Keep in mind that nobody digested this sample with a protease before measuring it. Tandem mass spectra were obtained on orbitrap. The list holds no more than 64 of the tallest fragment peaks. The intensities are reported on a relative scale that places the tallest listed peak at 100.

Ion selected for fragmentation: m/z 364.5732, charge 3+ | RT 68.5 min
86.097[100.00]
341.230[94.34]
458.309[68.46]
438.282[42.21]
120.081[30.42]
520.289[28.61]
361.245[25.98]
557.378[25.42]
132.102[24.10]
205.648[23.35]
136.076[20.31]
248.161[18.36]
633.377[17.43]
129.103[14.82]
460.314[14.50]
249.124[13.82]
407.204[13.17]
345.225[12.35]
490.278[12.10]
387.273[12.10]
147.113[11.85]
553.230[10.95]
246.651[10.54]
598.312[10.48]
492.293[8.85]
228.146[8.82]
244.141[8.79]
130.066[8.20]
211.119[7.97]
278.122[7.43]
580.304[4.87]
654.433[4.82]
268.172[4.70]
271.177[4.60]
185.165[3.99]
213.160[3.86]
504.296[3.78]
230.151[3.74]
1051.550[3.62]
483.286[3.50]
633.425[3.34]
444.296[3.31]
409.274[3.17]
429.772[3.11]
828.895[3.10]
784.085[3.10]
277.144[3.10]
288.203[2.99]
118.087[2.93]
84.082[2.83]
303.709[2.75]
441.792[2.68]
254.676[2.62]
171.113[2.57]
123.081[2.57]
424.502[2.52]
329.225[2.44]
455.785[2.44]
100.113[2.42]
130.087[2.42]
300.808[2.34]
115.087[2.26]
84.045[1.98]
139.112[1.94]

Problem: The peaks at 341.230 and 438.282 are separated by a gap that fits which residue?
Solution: Gap: 97.052 | Match: proline (P) | Residue mass: 97.053

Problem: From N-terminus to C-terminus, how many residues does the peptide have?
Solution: It has 10 residues.

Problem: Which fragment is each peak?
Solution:
86.10 imm(L/I)
132.10 y1
171.11 int. VA
211.12 b2-NH3
228.15 b2
268.17 b5 2+
271.18 y2-NH3
288.20 y2
341.23 b3
387.27 y3
438.28 b4
458.31 y4
557.38 y5
654.43 y6

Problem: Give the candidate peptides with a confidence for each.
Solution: ARIPPVAVRL
Probability correct: 0.99
Competing matches: n/a